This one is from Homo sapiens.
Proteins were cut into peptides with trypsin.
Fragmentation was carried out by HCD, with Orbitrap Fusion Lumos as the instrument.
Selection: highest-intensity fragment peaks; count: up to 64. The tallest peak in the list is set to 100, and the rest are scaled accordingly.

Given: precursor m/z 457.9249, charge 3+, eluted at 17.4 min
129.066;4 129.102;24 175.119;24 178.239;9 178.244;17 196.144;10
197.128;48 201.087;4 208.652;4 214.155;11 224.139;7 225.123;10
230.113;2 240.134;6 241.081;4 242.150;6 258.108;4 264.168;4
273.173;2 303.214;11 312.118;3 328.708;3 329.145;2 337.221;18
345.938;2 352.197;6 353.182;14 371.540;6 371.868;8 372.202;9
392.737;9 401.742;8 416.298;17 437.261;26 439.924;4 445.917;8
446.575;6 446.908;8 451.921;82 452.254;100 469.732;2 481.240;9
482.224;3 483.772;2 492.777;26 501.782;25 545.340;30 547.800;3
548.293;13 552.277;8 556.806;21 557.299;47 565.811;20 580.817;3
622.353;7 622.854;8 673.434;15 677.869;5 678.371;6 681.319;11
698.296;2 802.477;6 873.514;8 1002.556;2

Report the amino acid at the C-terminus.
That is arginine (R).

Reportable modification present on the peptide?
No, none.

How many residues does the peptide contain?
The peptide has 11 residues.

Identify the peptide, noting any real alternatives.
QLQEAEKELKR
Match probability: 0.99

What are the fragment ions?
452.254 is precursor-H2O^3 iso1, 451.921 is precursor-H2O^3, 557.299 is y9-NH3^2, 545.340 is y4, 437.261 is y7^2, 492.777 is y8-H2O^2, 501.782 is y8^2, 175.119 is y1, 556.806 is y9-H2O^2, 565.811 is y9^2, 337.221 is y5^2, 416.298 is y3, 673.434 is y5, 353.182 is b3-NH3, 214.155 is a2, 303.214 is y2, 681.319 is b6-H2O, 225.123 is b2-NH3, 481.240 is b4-H2O, 392.737 is y6-H2O^2, 552.277 is b5-H2O, 401.742 is y6^2, 873.514 is y7, 622.854 is y10^2 iso1, 622.353 is y10^2, 224.139 is b2-H2O, 802.477 is y6, 242.150 is b2, 352.197 is b3-H2O, 258.108 is int QE, 264.168 is y4-H2O^2, 208.652 is y3^2, 201.087 is int EA, 328.708 is y5-NH3^2, 482.224 is b4-NH3, 469.732 is b8-H2O^2, 273.173 is y4^2, 329.145 is int QEA, 1002.556 is y8, 230.113 is int QE-CO

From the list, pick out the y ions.
y1, y2, y3, y4, y5, y6, y7, y8, y9 and y10.

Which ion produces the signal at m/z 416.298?
m/z 416.298 is labelled y3, which refers to the last 3 residues (LKR), charge 1+.

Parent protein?
Laminin subunit gamma-1 (LAMC1, P11047), residues 1467 to 1477.

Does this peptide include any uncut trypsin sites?
missed=2; after K7 and K10.